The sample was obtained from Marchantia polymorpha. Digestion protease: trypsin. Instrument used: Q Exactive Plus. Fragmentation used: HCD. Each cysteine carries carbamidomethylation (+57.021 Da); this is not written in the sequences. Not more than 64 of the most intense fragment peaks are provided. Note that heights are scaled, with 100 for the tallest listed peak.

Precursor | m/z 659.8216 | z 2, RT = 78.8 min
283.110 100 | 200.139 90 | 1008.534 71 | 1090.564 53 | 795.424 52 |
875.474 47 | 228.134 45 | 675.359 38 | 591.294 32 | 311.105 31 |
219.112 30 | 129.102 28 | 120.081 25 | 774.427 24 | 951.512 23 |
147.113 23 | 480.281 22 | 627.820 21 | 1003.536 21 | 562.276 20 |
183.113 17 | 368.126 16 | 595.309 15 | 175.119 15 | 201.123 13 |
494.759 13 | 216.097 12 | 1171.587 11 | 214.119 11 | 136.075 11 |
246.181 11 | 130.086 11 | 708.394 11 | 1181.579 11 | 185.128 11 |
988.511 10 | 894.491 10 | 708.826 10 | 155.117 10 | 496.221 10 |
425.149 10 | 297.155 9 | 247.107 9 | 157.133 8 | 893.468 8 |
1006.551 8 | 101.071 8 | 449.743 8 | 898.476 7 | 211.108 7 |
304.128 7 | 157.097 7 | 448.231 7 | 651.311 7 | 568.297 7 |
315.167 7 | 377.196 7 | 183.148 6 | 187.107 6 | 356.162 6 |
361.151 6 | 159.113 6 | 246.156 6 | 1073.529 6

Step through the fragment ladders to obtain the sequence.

A precursor at m/z 659.8216 with charge 2+ means a neutral mass of 1317.629 Da.

Starting from water plus a proton (19.018), the y series reads from the C-terminus:
y1 147.113: +128.095 = K
y2 246.181: +99.068 = V
y4 480.281: +234.100 = possibly A + Y, or F + S, or H + P
y5 595.309: +115.028 = D
y6 708.394: +113.085 = L/I
y7 795.424: +87.030 = S
y8 894.491: +99.067 = V
y9 951.512: +57.021 = G
y10 1008.534: +57.022 = G
y11 1171.587: +163.053 = Y
Between the last y ion and the whole peptide (MH+): 147.05 = M(+15.99)

b series | from N-terminus | start H+ (1.007):
b2 311.105: +310.098 = possibly M(+15.99) + Y
b3 368.126: +57.021 = G
b4 425.149: +57.023 = G

Sequence with mass gaps: M(+15.99)YGGVSLD[gap 234.100]VK. Each L may be isoleucine.

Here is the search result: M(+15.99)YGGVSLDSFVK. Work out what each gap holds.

234.100 Da is SF, whose residues add up to 234.100.
Peptide mass: 1317.627 Da (calculated).

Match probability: 99%
Assignments:
283.110 a2
1008.534 y10
795.424 y7
311.105 b2
129.102 y1-H2O
120.081 imm. F
951.512 y9
147.113 y1
480.281 y4
627.820 precursor-CH4SO++
368.126 b3
595.309 y5
1171.587 y11
214.119 GGV internal
136.075 imm. Y
246.181 y2
130.086 y1-NH3
708.394 y6
894.491 y8
425.149 b4
247.107 b2-CH4SO
304.128 b3-CH4SO
651.311 precursor-NH3++
361.151 b4-CH4SO
Likely also present: NLSQTVLNAMAR [z=2] - y1 175.119, b2 228.134, y2 246.156, b3 315.167, y3 377.196, y4 448.231, y5 562.276, y6 675.359, y7 774.427, y8 875.474, y9 1003.536, y10 1090.564